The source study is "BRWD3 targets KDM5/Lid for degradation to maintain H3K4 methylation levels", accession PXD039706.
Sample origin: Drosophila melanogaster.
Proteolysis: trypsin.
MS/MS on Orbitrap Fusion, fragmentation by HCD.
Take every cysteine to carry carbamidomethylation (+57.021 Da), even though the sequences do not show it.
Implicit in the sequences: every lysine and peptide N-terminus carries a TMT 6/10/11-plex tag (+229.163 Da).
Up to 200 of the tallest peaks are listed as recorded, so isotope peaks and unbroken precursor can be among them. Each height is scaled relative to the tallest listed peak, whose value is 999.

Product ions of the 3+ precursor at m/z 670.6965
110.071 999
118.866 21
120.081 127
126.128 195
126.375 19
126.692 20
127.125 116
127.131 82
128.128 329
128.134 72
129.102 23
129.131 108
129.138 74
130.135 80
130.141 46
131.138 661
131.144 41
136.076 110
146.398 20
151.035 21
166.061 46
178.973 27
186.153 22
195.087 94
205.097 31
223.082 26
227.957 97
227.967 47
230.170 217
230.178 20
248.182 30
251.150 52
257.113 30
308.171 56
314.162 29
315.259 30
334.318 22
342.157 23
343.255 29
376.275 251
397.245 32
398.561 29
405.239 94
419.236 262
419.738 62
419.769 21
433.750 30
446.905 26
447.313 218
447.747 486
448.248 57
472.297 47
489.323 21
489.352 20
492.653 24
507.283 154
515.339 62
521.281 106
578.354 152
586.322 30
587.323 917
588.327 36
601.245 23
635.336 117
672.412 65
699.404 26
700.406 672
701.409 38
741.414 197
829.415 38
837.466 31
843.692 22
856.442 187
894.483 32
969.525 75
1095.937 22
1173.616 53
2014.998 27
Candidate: LEDIHGFIDYMAK
Posterior probability: 99%
Calculated monoisotopic mass: 2009.0698 Da | Share of listed intensity explained: 86% | Bond coverage: 12 of 12 | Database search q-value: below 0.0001 | Protein's organism: Drosophila melanogaster | Observed mass: 2009.068 Da | Stretches of unproven order: none
Ions assigned:
110.071	immonium H
587.323	b3
700.406	b4
131.138	reporter
447.747	b6++
128.128	reporter
419.236	b5++
376.275	y1
447.313	y2
230.170	tag ion
741.414	y4
126.128	reporter
856.442	y5
578.354	y3
120.081	immonium F
635.336	b9++
127.125	reporter
136.076	immonium Y
129.131	reporter
521.281	b7++
195.087	int. HG
127.131	reporter
130.135	reporter
969.525	y6
129.138	reporter
128.134	reporter
672.412	a4
419.738	b5++ 13C
448.248	b6++ 13C
308.171	int. IHG
1173.616	y8
251.150	int. IH
472.297	b2
130.141	reporter
131.144	reporter
701.409	b4 13C
588.327	b3 13C
894.483	b6
205.097	int. GF
837.466	b5
315.259	a1
343.255	b1
342.157	int. HGF